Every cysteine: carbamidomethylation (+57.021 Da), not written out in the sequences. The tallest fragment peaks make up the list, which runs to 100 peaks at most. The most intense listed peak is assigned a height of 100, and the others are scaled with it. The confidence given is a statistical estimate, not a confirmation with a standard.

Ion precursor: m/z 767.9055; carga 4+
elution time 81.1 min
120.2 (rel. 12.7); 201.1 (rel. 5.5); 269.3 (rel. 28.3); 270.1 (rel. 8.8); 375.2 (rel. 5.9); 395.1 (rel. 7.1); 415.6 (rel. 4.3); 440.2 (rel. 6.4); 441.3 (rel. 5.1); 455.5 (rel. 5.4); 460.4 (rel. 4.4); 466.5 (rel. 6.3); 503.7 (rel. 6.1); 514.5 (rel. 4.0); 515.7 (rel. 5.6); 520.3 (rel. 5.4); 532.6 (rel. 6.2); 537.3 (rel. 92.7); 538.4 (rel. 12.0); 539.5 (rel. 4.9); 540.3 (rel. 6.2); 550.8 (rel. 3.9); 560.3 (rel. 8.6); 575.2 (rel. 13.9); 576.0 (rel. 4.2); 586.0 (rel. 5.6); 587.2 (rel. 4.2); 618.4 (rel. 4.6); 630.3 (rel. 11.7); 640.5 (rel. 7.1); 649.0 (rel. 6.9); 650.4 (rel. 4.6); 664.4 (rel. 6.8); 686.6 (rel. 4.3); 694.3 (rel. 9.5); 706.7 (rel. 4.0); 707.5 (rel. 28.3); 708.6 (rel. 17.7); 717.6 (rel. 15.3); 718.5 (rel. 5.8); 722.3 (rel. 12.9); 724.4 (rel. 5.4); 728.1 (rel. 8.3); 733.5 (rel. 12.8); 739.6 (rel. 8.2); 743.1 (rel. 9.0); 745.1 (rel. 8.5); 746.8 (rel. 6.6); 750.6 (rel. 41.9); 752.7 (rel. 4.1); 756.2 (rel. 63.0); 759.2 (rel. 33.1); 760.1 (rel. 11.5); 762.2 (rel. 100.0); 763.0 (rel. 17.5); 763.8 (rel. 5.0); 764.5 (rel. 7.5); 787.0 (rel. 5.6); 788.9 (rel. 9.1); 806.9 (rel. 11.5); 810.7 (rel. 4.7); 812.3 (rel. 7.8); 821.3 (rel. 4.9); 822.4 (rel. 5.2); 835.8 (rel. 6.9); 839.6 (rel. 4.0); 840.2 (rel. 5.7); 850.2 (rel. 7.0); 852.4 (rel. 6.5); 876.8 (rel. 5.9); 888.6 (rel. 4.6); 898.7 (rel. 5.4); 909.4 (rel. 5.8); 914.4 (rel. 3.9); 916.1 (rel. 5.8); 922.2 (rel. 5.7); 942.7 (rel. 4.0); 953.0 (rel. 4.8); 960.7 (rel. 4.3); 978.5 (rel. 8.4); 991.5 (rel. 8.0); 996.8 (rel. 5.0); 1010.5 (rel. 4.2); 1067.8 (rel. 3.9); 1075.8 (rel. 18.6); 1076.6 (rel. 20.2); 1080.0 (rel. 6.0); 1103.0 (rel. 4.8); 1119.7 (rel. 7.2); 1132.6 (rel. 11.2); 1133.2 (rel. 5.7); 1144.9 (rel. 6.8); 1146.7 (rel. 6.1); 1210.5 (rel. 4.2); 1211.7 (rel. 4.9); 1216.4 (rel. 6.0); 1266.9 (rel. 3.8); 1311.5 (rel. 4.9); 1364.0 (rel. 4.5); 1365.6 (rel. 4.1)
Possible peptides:
#1 VFQGEREMAADNKLLGQFDLVGIPPAPR [probable]
Precursor error: +0.5 ppm
Intensity explained: 25%
Bond coverage: 9 of 27
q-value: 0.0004
Protein: Chaperone protein DnaK (dnaK, A9W6R7)
Order not fixed by the main ion series: V1-Q3, G4-A10, D11-Q17, F18-D19, L20-V21, A26-R28
Fragment assignments: imm. F = 120.2 | y5++ = 269.3 | b3 = 375.2 | y4 = 440.2 | y5 = 537.3 | y5 isotope = 538.4 | b10++ = 560.3 | b17+++ = 630.3 | y6 = 650.4 | y7 = 707.5 | b6 or b19+++ = 717.6 | b19++ = 1075.8 | b10 = 1119.7 | b23++ = 1266.9 | b25++ = 1364.0

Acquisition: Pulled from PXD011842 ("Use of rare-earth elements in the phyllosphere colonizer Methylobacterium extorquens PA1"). The sample was obtained from Methylorubrum extorquens PA1. Sample details: strain: PA1; material: bacterial cells; setting: in planta (Arabidopsis thaliana phyllosphere). Proteins were cut into peptides with trypsin. Instrument = Orbitrap Fusion; fragmentation = HCD. Fragments were measured at unit resolution, so match them within 0.5 m/z.